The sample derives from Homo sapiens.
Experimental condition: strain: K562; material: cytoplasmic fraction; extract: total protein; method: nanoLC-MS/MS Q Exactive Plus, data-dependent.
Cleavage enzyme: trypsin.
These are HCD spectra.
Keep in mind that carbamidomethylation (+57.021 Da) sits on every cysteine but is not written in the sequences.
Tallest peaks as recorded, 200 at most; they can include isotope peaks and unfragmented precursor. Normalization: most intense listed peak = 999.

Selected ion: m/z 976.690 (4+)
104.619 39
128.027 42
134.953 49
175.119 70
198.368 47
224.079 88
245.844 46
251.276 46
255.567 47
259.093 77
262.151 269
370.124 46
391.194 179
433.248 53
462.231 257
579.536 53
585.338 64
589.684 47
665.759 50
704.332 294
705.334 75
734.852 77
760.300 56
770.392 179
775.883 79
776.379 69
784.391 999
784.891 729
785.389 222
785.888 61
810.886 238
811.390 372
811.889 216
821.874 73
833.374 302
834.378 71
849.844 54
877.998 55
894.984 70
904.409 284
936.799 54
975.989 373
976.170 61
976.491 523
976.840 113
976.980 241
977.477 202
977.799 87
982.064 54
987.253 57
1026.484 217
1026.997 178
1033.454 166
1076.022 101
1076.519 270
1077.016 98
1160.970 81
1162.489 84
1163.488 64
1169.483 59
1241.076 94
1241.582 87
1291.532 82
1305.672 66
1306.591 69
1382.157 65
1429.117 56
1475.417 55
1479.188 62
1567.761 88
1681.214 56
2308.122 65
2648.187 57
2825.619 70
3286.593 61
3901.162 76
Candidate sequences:
- KAKQEPEVNGGSGDAVPSGNEVSENMEEEAENQAESR isolated at M+1 (90%)
Intensity explained: 55%; From protein: Nuclear autoantigenic sperm protein (NASP, P49321); Species: Homo sapiens; Residues the ladder does not order: K1-E5, P6-A15, P17-E21, S23-N25, N32-Q33
Annotated peaks: 175.119 -> y1; 259.093 -> internal-EE; 262.151 -> y2; 391.194 -> y3; 462.231 -> y4; 585.338 -> b5; 704.332 -> y6; 705.334 -> y6 M+1; 734.852 -> b15²⁺; 760.300 -> y13-NH3²⁺; 775.883 -> b16-NH3²⁺; 776.379 -> b16-NH3²⁺ M+1; 784.391 -> b16²⁺; 784.891 -> b16²⁺ M+1; 785.389 -> b16²⁺ M+2; 785.888 -> b16²⁺ M+3; 833.374 -> y7; 834.378 -> y7 M+1; 904.409 -> y8; 1026.484 -> b21²⁺; 1033.454 -> y9; 1076.022 -> b22²⁺; 1076.519 -> b22²⁺ M+1; 1077.016 -> b22²⁺ M+2; 1162.489 -> y10; 1163.488 -> y10 M+1; 1241.076 -> b25²⁺; 1241.582 -> b25²⁺ M+1; 1291.532 -> y11; 1306.591 -> b26²⁺; 1567.761 -> b16